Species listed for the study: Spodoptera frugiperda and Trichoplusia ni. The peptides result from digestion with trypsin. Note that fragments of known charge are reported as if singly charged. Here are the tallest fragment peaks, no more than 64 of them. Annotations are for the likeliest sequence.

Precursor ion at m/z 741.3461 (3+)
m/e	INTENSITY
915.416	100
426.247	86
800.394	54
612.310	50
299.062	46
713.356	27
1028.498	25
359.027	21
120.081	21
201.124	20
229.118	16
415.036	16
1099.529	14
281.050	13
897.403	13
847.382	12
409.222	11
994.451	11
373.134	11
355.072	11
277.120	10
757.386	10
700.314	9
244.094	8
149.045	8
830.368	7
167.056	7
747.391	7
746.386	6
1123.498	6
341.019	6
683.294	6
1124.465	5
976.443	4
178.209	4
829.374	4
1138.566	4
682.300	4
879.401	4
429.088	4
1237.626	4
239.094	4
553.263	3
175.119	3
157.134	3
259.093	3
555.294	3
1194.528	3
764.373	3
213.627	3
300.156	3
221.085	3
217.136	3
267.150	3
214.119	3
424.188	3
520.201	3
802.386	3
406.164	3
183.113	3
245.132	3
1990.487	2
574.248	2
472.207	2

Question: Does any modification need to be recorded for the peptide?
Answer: None.

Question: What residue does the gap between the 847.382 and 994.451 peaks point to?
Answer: Subtraction gives 147.069, which matches the residue mass of phenylalanine (F) (147.068).

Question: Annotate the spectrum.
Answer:
immonium F: 120.081
y(1): 175.119
a(2): 201.124
y(4)^2+: 213.627
int VN: 214.119
b(2): 229.118
int NE: 244.094
int EE: 259.093
int EF: 277.120
int ALD: 300.156
int NEE: 373.134
int EEF: 406.164
y(4)-17: 409.222
int EFF: 424.188
y(4): 426.247
int NEEF: 520.201
b(5)-18: 553.263
y(5): 555.294
y(6): 612.310
b(6)-18: 682.300
b(6)-17: 683.294
b(6): 700.314
y(7): 713.356
y(8): 800.394
b(7)-18: 829.374
b(7)-17: 830.368
b(7): 847.382
y(9)-18: 897.403
y(9): 915.416
b(8)-18: 976.443
b(8): 994.451
y(10): 1028.498
y(11): 1099.529
b(9): 1123.498
b(10): 1194.528

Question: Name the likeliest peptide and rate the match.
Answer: EVVNEEFFEALDSTGEPGPR [0.99]

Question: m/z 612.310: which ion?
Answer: m/z 612.310 is labelled y(6), which refers to the last 6 residues (GEPGPR), charge 1+.